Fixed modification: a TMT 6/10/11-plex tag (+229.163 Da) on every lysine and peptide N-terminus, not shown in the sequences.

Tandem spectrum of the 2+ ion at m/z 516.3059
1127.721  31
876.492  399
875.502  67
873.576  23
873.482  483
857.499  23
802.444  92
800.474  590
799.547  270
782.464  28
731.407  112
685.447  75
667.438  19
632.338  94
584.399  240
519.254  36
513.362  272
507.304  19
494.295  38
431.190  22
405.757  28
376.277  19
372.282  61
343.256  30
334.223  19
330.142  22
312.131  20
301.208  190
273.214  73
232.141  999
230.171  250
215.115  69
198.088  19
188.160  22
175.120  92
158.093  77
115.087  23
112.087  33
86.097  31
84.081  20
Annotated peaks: y_1 +R = 175.120; y_2 +G = 232.141; y_5 +ATN(+0.98) = 519.254; y_6 +L = 632.338; y_7 +V = 731.407; b_1 +A = 301.208; b_3 +VL = 513.362; b_4 +A = 584.399; b_5 +T = 685.447; b_6 +N(+0.98) = 800.474; b_7 +G = 857.499; y_1-NH3 = 158.093; y_2-NH3 = 215.115; y_3-NH3 = 330.142; y_4-NH3 = 431.190; b_5-H2O = 667.438; b_6-H2O = 782.464; a_1 = 273.214; a_2 = 372.282; precursor-H2O²⁺ = 507.304; immonium L/I = 86.097; immonium R-NH3 = 112.087; whole tag = 230.171
Candidate: AVLATN(+0.98)GR (0.99)
Modifications: deamidation on N6 | Molecular formula: C41[13C]4H79N12[15N]O14 | Monoisotopic mass: 1030.5974 Da | Precursor error: -0.1 ppm | Bonds covered: 7 of 7 | Protein match: NADPH-dependent 3-keto-steroid reductase Hsd3b5 (Hsd3b5, Q61694) | Residues whose order the peaks leave open: none

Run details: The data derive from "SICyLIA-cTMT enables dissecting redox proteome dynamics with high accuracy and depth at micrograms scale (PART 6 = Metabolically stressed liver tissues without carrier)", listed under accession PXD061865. Source organism: Mus musculus. This study develops SICyLIA-TMT, which labels reduced and reversibly oxidized cysteines with light and heavy iodoacetamide and multiplexes samples with TMT, to quantify cysteine oxidation and protein levels together. This part measures liver tissue from leptin-deficient obese ob/ob mice and lean wild-type mice without a carrier channel, with all samples mixed in one TMT set. Sample details: strain: C57BL/6J background; material: liver; tmt channels: wild type and ob/ob mouse livers. The digestion used trypsin. MS instrument: Orbitrap Fusion Lumos. These are deconvoluted peaks, so an ion of higher charge, the precursor included, can appear at its 1+ m/z.